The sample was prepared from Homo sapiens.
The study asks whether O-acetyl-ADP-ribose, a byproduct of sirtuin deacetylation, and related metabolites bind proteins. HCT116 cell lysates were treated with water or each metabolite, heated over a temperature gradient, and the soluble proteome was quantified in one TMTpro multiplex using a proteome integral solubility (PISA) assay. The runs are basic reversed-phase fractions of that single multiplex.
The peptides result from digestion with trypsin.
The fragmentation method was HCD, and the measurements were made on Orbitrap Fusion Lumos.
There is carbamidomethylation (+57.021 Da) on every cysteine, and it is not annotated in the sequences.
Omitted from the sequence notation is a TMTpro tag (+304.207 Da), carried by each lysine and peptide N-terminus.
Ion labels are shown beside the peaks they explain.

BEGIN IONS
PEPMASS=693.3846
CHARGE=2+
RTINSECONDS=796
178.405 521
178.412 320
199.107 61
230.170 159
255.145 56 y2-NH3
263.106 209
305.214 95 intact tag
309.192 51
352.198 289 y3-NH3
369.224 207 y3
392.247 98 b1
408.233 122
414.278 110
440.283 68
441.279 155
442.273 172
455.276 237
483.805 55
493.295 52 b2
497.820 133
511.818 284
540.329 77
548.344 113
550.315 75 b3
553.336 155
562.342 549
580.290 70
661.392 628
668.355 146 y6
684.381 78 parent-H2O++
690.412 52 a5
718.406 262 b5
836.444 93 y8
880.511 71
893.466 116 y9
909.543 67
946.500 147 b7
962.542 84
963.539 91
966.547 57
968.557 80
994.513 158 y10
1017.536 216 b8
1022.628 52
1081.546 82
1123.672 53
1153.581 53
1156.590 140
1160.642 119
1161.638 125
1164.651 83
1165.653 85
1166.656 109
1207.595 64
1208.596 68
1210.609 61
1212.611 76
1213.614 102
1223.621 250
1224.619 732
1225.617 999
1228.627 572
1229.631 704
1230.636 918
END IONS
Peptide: STGPAPMAPPR [good]
Molecular formula: C54[13C]7H101N15[15N]2O17S | Monoisotopic mass: 1384.7458 Da | Precursor error: +6.4 ppm | Intensity explained: 17% | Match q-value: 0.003 | From protein: Transcription intermediary factor 1-beta (TRIM28, Q13263) | Position in protein: 417-427 | Organism: Homo sapiens | Specificity: one end was not made by the enzyme | Residues whose order the peaks leave open: P4-A5, P6-M7, P9-R11